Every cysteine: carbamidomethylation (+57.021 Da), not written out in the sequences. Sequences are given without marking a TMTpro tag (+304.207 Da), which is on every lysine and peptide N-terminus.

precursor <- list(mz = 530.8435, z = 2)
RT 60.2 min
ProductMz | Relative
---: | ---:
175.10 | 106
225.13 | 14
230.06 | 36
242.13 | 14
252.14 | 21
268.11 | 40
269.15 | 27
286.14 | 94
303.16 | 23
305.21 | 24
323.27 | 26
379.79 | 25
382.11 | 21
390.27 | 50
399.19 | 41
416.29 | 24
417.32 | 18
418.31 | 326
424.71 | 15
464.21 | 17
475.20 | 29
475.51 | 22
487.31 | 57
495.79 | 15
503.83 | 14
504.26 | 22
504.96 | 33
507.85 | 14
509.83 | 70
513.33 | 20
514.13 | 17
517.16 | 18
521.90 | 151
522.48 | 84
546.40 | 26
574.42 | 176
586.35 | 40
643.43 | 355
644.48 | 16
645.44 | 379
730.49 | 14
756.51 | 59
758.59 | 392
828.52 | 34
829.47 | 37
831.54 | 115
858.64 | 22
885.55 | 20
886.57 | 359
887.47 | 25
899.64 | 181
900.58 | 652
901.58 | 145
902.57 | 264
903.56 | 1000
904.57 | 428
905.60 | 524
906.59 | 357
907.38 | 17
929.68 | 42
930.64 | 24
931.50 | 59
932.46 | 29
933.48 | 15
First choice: LGVAIQR
Match confidence: firm
Precursor error: -0.1 ppm; Protein match: Elongation factor G (fusA, A0ABY3WDV1); Location: 436-442; Protein's organism: Streptomyces formicae; Precursor neutral mass: 1059.672 Da; Order not fixed by the main ion series: none
Peak labels: 758.59 [b5], 645.44 [b4], 886.57 [b6], 643.43 [y6], 418.31 [b1], 574.42 [b3], 521.90 [precursor-H2O 2+], 175.10 [y1], 286.14 [y2-NH3], 487.31 [y4], 390.27 [a1], 399.19 [y3-NH3], 586.35 [y5], 475.20 [b2], 546.40 [a3], 887.47 [b6 13C], 416.29 [y3], 303.16 [y2], 858.64 [a6], 644.48 [y6 13C]

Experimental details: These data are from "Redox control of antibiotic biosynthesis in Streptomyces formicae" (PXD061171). Material from Streptomyces formicae was analysed. Experimental condition: material: whole-cell biomass; medium: SFM agar; time: 5 days growth. Proteins were cut into peptides with trypsin. Instrument = Orbitrap Eclipse; fragmentation = CID. Expect fragment mass errors of up to 0.5 m/z.